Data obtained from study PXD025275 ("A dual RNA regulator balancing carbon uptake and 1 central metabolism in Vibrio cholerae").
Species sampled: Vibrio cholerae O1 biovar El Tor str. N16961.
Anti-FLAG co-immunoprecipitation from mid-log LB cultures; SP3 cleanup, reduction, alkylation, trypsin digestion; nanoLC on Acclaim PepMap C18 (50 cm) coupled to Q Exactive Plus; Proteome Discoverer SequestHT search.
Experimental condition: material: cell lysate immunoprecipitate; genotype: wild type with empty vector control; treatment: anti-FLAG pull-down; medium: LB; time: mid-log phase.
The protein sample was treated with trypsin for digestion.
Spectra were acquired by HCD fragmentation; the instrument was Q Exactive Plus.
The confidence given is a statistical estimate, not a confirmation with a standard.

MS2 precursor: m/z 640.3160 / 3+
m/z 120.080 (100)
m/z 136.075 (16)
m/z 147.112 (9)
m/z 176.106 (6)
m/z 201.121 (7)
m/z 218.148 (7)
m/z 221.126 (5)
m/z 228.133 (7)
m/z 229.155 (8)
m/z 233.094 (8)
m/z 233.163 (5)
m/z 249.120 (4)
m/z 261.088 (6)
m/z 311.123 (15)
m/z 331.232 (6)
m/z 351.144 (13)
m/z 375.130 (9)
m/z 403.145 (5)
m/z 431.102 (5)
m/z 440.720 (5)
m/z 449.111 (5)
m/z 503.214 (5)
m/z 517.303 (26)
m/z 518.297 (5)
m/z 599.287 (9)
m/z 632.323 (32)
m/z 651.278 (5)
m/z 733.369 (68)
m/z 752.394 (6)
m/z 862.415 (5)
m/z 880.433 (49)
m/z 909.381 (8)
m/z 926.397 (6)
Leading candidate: MENLYFAGLFTDGELAK (firm)
Modified residues: none; Calculated mass: 1917.9183 Da; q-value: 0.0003; Organism: Vibrio cholerae; Order not shown by the fragments: M1-E2, L4-Y5, F6-G8, D12-E14
Labelled peaks:
m/z 120.080 (100) imm F
m/z 136.075 (16) imm Y
m/z 147.112 (9) y1
m/z 176.106 (6) n/a
m/z 201.121 (7) y2-NH3
m/z 218.148 (7) y2
m/z 221.126 (5) internal-FT-CO
m/z 228.133 (7) internal-NL
m/z 229.155 (8) n/a
m/z 233.094 (8) a2
m/z 233.163 (5) n/a
m/z 249.120 (4) internal-FT
m/z 261.088 (6) b2
m/z 311.123 (15) n/a
m/z 331.232 (6) y3
m/z 351.144 (13) n/a
m/z 375.130 (9) b3
m/z 403.145 (5) internal-TDGE
m/z 431.102 (5) n/a
m/z 440.720 (5) y8++
m/z 449.111 (5) n/a
m/z 503.214 (5) n/a
m/z 517.303 (26) n/a
m/z 518.297 (5) n/a
m/z 599.287 (9) n/a
m/z 632.323 (32) y6
m/z 651.278 (5) b5
m/z 733.369 (68) y7
m/z 752.394 (6) n/a
m/z 862.415 (5) y8-H2O
m/z 880.433 (49) y8
m/z 909.381 (8) b8-NH3
m/z 926.397 (6) b8